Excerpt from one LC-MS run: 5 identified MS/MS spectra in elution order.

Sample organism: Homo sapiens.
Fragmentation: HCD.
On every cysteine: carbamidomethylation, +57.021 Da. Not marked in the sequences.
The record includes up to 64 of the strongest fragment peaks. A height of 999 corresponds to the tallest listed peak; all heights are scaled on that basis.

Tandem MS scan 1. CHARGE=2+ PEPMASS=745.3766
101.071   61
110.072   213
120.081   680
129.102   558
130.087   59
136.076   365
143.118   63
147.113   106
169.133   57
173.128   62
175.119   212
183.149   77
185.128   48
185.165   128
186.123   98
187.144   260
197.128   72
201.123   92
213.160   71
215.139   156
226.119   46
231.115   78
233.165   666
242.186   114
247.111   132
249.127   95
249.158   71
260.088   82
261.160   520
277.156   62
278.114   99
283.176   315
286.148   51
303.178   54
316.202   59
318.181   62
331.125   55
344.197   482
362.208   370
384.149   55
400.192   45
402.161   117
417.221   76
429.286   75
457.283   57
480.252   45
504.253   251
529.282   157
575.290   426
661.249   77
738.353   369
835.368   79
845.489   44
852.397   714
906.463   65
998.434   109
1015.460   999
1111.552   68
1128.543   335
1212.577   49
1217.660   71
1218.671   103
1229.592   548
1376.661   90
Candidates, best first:
1. IFTLYNYASNQR	firm
Bonds covered: 11 of 11 | Residues the ladder does not order: none
Fragment matches: immonium Q 101.071, immonium F 120.081, immonium Y 136.076, y1 175.119, int TL-CO 187.144, int TL-H2O 197.128, int TL 215.139, a2 233.165, int LY-CO 249.158, b2 261.160, int LY 277.156, int YN 278.114, y2-NH3 286.148, y2 303.178, b3-H2O 344.197, b3 362.208, y3-NH3 400.192, y3 417.221, b4-H2O 457.283, y4 504.253, y5 575.290, y6 738.353, y7-NH3 835.368, y7 852.397, y8-NH3 998.434, y8 1015.460, y9 1128.543, y10 1229.592, y11 1376.661

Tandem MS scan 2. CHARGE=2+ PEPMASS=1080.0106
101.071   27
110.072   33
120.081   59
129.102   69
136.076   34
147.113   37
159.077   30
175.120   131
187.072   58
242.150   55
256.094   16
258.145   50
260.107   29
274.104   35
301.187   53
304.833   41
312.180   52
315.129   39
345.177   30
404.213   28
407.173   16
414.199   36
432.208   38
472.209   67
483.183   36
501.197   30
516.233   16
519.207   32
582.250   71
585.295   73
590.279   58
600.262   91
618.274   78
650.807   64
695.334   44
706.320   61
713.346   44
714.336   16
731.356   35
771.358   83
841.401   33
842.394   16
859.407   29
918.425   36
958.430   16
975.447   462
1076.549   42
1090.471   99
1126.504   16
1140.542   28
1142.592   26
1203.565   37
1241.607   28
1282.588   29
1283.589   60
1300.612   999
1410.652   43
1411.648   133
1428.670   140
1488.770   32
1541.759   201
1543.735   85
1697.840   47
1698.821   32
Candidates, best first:
1. GESSTGVLQPLDGFGELCHR	firm
Bonds covered: 17 of 19 | Species: Homo sapiens | Residues the ladder does not order: G1-E2, S4-T5
Fragment matches: immonium Q 101.071, immonium H 110.072, immonium F 120.081, a2 159.077, y1 175.120, b2 187.072, int LQ 242.150, b3-H2O 256.094, int TGV 258.145, b3 274.104, y2 312.180, int STGV 345.177, y3 472.209, b6-H2O 501.197, b6 519.207, y4 585.295, a7 590.279, b7-H2O 600.262, b7 618.274, y11(2+) 650.807, y12-NH3(2+) 706.320, b8-H2O 713.346, y5 714.336, b8 731.356, y6 771.358, b9-H2O 841.401, b9-NH3 842.394, b9 859.407, y7 918.425, y8-NH3 958.430, y8 975.447, y9 1090.471, y10 1203.565, b13 1241.607, y11-H2O 1282.588, y11-NH3 1283.589, y11 1300.612, y12-H2O 1410.652, y12-NH3 1411.648, y12 1428.670, y13 1541.759, y15 1697.840

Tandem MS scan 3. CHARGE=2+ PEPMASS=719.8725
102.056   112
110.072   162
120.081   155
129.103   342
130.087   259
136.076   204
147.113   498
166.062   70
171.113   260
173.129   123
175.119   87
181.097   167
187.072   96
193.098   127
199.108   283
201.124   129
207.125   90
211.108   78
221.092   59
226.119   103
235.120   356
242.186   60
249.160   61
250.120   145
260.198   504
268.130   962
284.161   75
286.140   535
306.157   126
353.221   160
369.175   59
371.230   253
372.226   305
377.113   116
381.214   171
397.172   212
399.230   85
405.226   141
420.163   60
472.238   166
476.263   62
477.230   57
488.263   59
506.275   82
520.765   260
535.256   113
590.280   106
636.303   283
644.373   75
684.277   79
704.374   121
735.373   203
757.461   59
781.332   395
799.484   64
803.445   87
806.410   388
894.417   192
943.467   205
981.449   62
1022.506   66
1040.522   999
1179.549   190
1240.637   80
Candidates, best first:
1. PTSLPHAVTCDIK	firm
Bonds covered: 10 of 12 | Species: Homo sapiens | Residues the ladder does not order: P1-T2, C10-D11
Fragment matches: immonium H 110.072, y1-H2O 129.103, y1-NH3 130.087, y1 147.113, a2 171.113, int SL-CO 173.129, b2-H2O 181.097, b2 199.108, int SL 201.124, int PH-CO 207.125, int PH 235.120, y2-H2O 242.186, y2 260.198, b3-H2O 268.130, b3 286.140, int PHA 306.157, int TCD 377.113, b4-H2O 381.214, int PHAV 405.226, y8(2+) 472.238, int PHAVT 506.275, y9(2+) 520.765, y4 535.256, b11(2+) 590.280, y5 636.303, b7 704.374, y6 735.373, b8 803.445, y7 806.410, y8 943.467, y9-H2O 1022.506, y9 1040.522, b11 1179.549, y11 1240.637

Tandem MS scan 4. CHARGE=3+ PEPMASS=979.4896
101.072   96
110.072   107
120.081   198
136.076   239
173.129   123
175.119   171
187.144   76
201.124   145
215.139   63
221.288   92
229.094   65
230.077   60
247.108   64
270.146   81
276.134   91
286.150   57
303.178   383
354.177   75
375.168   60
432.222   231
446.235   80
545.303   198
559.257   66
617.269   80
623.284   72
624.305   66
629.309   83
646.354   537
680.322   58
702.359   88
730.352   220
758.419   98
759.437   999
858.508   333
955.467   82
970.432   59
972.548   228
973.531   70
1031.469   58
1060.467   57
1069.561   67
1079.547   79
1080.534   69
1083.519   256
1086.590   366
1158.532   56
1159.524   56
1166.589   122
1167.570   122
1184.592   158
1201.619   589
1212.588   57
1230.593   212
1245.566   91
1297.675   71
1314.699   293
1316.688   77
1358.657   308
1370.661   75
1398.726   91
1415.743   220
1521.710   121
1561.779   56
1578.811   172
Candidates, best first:
1. ISSASFHPQQFQYTLDNNVLTLEQR	firm
Bonds covered: 18 of 24 | Species: Homo sapiens | Residues the ladder does not order: I1-S2, S3-H7, P8-Q9
Fragment matches: immonium Q 101.072, immonium H 110.072, immonium F 120.081, immonium Y 136.076, a2 173.129, y1 175.119, int TL-CO 187.144, b2 201.124, int TL 215.139, int NN 229.094, int DN 230.077, b3-H2O 270.146, int QF 276.134, y2-NH3 286.150, y2 303.178, int PQQ 354.177, y3 432.222, y4 545.303, int PQQFQ 629.309, y5 646.354, a7 702.359, b7 730.352, y6 759.437, y7 858.508, b9 955.467, y8 972.548, b18-NH3(2+) 1031.469, y9-NH3 1069.561, b10 1083.519, y9 1086.590, y10-NH3 1184.592, y10 1201.619, b11-H2O 1212.588, b11 1230.593, y11-NH3 1297.675, y11 1314.699, b12 1358.657, y12-NH3 1398.726, y12 1415.743, b13 1521.710, y13-NH3 1561.779, y13 1578.811

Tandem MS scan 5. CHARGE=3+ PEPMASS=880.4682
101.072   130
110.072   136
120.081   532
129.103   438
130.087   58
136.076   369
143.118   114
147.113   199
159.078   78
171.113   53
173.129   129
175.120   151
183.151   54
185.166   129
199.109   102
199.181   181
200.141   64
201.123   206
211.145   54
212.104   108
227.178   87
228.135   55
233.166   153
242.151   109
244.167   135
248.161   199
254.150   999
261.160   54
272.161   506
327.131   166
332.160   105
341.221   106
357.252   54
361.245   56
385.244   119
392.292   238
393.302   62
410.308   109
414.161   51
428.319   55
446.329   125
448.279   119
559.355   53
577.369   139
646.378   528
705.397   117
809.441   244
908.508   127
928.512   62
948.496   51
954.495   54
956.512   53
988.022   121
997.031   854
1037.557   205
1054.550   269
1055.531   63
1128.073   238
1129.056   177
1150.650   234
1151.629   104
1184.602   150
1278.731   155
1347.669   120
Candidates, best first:
1. ASILFDPNDSSTLKLEVYPTSLTK	firm
Bonds covered: 16 of 23 | Species: Homo sapiens | Residues the ladder does not order: A1-S2, N8-L13, P19-T20
Fragment matches: immonium F 120.081, y1-H2O 129.103, y1-NH3 130.087, immonium Y 136.076, y1 147.113, b2 159.078, int PT-CO 171.113, int SI-CO 173.129, int PT 199.109, int IL-CO 199.181, int SI 201.123, int PN 212.104, int IL 227.178, int LF-CO 233.166, a3 244.167, y2 248.161, b3-H2O 254.150, int LF 261.160, b3 272.161, int DPN 327.131, a4 357.252, y3 361.245, b4 385.244, int PNDS 414.161, y4 448.279, y6 646.378, y7 809.441, y8 908.508, y17(2+) 948.496, y18-H2O(2+) 988.022, y18(2+) 997.031, y9 1037.557, y19(2+) 1054.550, y20(2+) 1128.073, y10 1150.650, y11 1278.731